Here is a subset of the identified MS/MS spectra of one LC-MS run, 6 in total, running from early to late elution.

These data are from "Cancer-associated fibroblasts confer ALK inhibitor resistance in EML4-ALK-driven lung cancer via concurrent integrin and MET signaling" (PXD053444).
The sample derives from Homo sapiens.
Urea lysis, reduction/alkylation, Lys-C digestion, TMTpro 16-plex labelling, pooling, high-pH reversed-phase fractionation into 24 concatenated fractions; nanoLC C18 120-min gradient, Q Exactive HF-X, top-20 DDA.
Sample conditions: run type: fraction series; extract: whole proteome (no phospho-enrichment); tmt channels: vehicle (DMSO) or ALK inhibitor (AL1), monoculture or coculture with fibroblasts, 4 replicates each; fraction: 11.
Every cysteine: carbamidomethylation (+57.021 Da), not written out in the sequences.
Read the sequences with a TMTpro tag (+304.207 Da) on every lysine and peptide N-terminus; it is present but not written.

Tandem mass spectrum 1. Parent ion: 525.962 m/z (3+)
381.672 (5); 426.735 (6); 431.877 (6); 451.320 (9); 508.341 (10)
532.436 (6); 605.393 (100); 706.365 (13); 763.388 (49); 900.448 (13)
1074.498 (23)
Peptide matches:
1. SEGAGGHAPGK [99%]
Mods: only the fixed ones; Calculated mass: 1574.8662 Da; Matched intensity: 81%; Cleavages seen: 6 of 10; Source protein: 5'-AMP-activated protein kinase subunit beta-2 (PRKAB2, O43741); Protein's organism: Homo sapiens; Residues the ladder does not order: S1-G5
Fragment assignments: y1 451.320, y2 508.341, y3 605.393, b5 706.365, b6 763.388, b7 900.448

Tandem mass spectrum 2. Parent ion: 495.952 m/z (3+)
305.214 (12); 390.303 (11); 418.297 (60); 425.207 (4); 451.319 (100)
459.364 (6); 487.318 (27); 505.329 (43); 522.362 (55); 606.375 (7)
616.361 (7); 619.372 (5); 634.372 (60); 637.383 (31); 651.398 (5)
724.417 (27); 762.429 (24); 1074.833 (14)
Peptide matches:
1. ISEQSDAK [99%]
Mods: only the fixed ones; Calculated mass: 1484.8332 Da; Matched intensity: 83%; Cleavages seen: 6 of 7; Source protein: ATP synthase F(1) complex subunit alpha, mitochondrial (ATP5F1A, P25705); Protein's organism: Homo sapiens; Residues the ladder does not order: D6-A7
Fragment assignments: y1 451.319, y3 637.383, y4 724.417, b1 418.297, b2 505.329, b3 634.372, b4 762.429, y3-H2O 619.372, b2-H2O 487.318, b3-H2O 616.361, a1 390.303, a3 606.375, whole tag 305.214

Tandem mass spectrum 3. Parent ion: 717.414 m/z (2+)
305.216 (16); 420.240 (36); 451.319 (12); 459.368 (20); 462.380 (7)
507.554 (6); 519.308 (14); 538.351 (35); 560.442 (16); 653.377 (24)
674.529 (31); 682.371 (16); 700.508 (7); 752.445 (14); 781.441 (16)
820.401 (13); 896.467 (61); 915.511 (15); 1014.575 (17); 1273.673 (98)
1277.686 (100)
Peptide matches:
1. DVYVDSK [99%]
Mods: only the fixed ones; Calculated mass: 1432.8059 Da; Matched intensity: 48%; Cleavages seen: 6 of 6; Source protein: NADH dehydrogenase [ubiquinone] 1 alpha subcomplex assembly factor 4 (NDUFAF4, Q9P032); Protein's organism: Homo sapiens; Residues the ladder does not order: none
Fragment assignments: y1 451.319, y2 538.351, y3 653.377, y4 752.445, y5 915.511, y6 1014.575, b1 420.240, b2 519.308, b3 682.371, b4 781.441, b5 896.467, whole tag 305.216

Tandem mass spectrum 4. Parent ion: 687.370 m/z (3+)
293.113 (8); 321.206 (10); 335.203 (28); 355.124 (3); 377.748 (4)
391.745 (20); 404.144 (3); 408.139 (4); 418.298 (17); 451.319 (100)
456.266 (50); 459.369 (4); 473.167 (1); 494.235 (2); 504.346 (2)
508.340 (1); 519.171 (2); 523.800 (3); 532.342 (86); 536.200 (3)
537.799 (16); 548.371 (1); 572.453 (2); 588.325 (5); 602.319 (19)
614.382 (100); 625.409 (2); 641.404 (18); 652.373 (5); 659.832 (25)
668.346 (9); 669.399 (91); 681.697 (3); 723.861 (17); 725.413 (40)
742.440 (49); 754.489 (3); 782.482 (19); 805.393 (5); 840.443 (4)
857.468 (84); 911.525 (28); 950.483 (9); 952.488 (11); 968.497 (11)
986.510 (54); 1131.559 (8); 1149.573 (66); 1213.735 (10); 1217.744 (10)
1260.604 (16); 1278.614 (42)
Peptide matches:
1. INHLEYEDQYK [99%]
Mods: only the fixed ones; Calculated mass: 2059.0872 Da; Matched intensity: 92%; Cleavages seen: 10 of 10; Source protein: Double-strand-break repair protein rad21 homolog (RAD21, O60216); Protein's organism: Homo sapiens; Residues the ladder does not order: none
Fragment assignments: y1 451.319, y2 614.382, y3 742.440, y4 857.468, y5 986.510, y6 1149.573, y7 1278.614, b1 418.298, b2 532.342, b3 669.399, b3 2+ 335.203, b4 782.482, b4 2+ 391.745, b5 911.525, b5 2+ 456.266, b6 2+ 537.799, b7 2+ 602.319, b8 2+ 659.832, b9 2+ 723.861, b10 2+ 805.393, y3-NH3 725.413, y4-NH3 840.443, y5-H2O 968.497, y6-H2O 1131.559, y7-H2O 1260.604, b3-NH3 652.373, a2 504.346, a3 641.404, a4 754.489, p-NH3 3+ 681.697, internal EY 293.113, internal YED 408.139, internal NHLE 494.235, internal YEDQ 536.200

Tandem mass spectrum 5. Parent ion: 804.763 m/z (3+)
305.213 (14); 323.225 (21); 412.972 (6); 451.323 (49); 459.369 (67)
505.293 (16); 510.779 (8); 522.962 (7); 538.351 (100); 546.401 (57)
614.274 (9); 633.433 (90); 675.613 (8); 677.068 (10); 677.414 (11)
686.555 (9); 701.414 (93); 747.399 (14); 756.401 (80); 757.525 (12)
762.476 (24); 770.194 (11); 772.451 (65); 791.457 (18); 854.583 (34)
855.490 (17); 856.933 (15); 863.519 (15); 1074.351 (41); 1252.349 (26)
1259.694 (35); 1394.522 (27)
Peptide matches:
1. AEVRGAEIEYAM(+15.99)AYSK [90%]
Mods: oxidation on M12; Calculated mass: 2411.2652 Da; Matched intensity: 40%; Cleavages seen: 7 of 15; Source protein: Myeloid-derived growth factor (MYDGF, Q969H8); Protein's organism: Homo sapiens; Residues the ladder does not order: A1-E2, V3-E9, Y10-A11
Fragment assignments: y1 451.323, y2 538.351, y3 701.414, y4 772.451, b2 505.293, b9 1259.694, b11 2+ 747.399, y5-CH4SO 855.490, whole tag 305.213

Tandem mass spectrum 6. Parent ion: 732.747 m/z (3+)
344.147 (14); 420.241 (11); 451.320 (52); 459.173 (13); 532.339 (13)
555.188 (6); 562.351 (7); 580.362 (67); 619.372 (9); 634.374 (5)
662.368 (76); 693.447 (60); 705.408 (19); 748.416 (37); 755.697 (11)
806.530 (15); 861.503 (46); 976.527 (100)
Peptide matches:
1. LNSELDLDDAILEK [99%]
Mods: only the fixed ones; Calculated mass: 2195.2182 Da; Matched intensity: 77%; Cleavages seen: 9 of 13; Source protein: Required for meiotic nuclear division protein 1 homolog (RMND1, Q9NWS8); Protein's organism: Homo sapiens; Residues the ladder does not order: L1-N2, L7-A10
Fragment assignments: y1 451.320, y2 580.362, y3 693.447, y4 806.530, b2 532.339, b3 619.372, b4 748.416, b5 861.503, b6 976.527, y2-H2O 562.351, internal DLD 344.147, internal DLDD 459.173